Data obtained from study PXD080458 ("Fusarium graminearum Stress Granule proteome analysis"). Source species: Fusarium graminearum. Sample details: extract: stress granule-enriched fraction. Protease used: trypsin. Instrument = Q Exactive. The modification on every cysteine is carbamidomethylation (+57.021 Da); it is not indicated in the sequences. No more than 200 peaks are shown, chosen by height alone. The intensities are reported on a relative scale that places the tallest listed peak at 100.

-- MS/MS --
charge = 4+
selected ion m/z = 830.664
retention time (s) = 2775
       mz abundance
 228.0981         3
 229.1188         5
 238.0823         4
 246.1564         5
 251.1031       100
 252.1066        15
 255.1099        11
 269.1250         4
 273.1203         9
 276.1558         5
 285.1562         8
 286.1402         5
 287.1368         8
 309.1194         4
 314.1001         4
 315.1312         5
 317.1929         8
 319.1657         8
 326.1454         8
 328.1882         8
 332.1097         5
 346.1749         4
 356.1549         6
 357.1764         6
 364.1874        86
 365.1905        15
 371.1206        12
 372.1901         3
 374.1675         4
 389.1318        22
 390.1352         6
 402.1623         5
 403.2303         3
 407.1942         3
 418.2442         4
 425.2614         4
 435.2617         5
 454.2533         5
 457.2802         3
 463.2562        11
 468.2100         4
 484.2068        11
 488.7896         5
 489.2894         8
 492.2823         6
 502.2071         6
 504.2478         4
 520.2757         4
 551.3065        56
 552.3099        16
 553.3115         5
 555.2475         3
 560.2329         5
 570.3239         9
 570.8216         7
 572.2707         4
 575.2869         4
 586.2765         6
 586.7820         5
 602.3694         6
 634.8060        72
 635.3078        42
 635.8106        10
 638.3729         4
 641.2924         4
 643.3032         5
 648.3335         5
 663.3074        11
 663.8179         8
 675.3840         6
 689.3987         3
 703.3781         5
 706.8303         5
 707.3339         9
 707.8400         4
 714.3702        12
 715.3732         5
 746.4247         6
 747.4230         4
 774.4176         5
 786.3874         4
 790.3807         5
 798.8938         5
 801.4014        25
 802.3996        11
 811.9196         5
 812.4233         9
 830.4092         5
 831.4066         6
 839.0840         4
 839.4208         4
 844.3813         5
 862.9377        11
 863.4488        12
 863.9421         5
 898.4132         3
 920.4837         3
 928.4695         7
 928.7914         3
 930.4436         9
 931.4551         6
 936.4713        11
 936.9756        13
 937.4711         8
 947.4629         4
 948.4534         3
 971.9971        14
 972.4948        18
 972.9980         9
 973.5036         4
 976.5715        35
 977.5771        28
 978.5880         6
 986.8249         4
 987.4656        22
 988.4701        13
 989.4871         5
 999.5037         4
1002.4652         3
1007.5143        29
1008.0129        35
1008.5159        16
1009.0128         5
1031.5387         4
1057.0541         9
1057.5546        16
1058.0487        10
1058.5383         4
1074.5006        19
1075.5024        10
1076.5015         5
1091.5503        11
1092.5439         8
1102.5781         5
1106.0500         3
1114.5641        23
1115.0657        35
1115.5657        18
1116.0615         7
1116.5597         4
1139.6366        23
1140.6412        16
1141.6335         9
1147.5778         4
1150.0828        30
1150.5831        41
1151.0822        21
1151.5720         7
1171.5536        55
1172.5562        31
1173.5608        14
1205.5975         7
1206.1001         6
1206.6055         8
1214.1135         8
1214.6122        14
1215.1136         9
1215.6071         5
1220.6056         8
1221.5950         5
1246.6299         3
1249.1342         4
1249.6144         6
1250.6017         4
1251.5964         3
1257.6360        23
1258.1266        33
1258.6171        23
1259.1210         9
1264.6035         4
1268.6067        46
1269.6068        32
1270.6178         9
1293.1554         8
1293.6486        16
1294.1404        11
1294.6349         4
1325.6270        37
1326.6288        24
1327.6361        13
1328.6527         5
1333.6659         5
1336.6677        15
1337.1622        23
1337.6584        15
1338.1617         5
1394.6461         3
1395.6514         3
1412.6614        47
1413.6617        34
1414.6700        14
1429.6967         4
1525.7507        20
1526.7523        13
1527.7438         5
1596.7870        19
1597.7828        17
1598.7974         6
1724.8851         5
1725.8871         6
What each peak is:
  246.1564 y2
  317.1929 y3
  454.2533 y4
  551.3065 y5
  276.1558 y5^2
  714.3702 y6
  801.4014 y7
  930.4436 y8
  987.4656 y9
  1074.5006 y10
  1171.5536 y11
  586.2765 y11^2
  1268.6067 y12
  634.8060 y12^2
  1325.6270 y13
  663.3074 y13^2
  1412.6614 y14
  706.8303 y14^2
  1525.7507 y15
  1596.7870 y16
  798.8938 y16^2
  1724.8851 y17
  862.9377 y17^2
  936.4713 y18^2
  971.9971 y19^2
  1007.5143 y20^2
  1057.0541 y21^2
  1114.5641 y22^2
  1150.0828 y23^2
  1214.1135 y24^2
  1257.6360 y25^2
  1293.1554 y26^2
  1336.6677 y27^2
  251.1031 b2
  364.1874 b3
  463.2562 b4
  520.2757 b5
  648.3335 b6
  1250.6017 y12-18
  1394.6461 y14-18
  1395.6514 y14-17
  790.3807 y16-17^2
  1106.0500 y22-17^2
  1205.5975 y24-17^2
  346.1749 b3-18
  989.4871 b20-17^2
  1115.0657 b23-17^2
  435.2617 a4
  492.2823 a5
  255.1099 int. GQS-18
  269.1250 int. QSA-18
  273.1203 int. GQS
  285.1562 int. VGQ
  286.1402 int. ADV
  287.1368 int. QSA
  315.1312 int. QAD
  357.1764 int. ADVA
  372.1901 int. VGQS
  374.1675 int. QSAS
  402.1623 int. SQAD
  418.2442 int. AAFK
  468.2100 int. PPSGE
  252.1066 b2+i
  365.1905 b3+i
  552.3099 y5+i
  553.3115 y5+2i
  586.7820 y11^2+i
  635.3078 y12^2+i
  635.8106 y12^2+2i
  707.3339 y14^2+i
  707.8400 y14^2+2i
  715.3732 y6+i
  802.3996 y7+i
  931.4551 y8+i
  936.9756 y18^2+i
  937.4711 y18^2+2i
  972.4948 y19^2+i
  972.9980 y19^2+2i
  973.5036 y19^2+3i
  988.4701 y9+i
  1008.0129 y20^2+i
  1008.5159 y20^2+2i
  1009.0128 y20^2+3i
  1057.5546 y21^2+i
  1058.0487 y21^2+2i
  1075.5024 y10+i
  1076.5015 y10+2i
  1115.5657 b23-17^2+i
  1116.0615 b23-17^2+2i
  1116.5597 b23-17^2+3i
  1150.5831 y23^2+i
  1151.0822 y23^2+2i
  1172.5562 y11+i
  1173.5608 y11+2i
  1206.1001 y24-17^2+i
  1206.6055 y24-17^2+2i
  1214.6122 y24^2+i
  1215.1136 y24^2+2i
  1215.6071 y24^2+3i
  1251.5964 y12-18+i
  1269.6068 y12+i
  1270.6178 y12+2i
  1293.6486 y26^2+i
  1294.1404 y26^2+2i
  1294.6349 y26^2+3i
  1326.6288 y13+i
  1327.6361 y13+2i
  1337.1622 y27^2+i
  1337.6584 y27^2+2i
  1338.1617 y27^2+3i
  1413.6617 y14+i
  1414.6700 y14+2i
  1526.7523 y15+i
  1527.7438 y15+2i
  1597.7828 y16+i
  1598.7974 y16+2i
  1725.8871 y17+i
First choice: SYIVGQSASQADVAAFKALSGPPSGESYPHAAR (confidence 99%)
Molecular formula: C146H223N41O48
Share of listed intensity explained: 75%
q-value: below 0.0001
Protein match: Elongation factor 1-beta (FUG_LOCUS257877, A0A2H3FTD3)
Residues: 23-55
Measured neutral mass: 3318.627 Da
Order not shown by the fragments: S1-Y2, A32-R33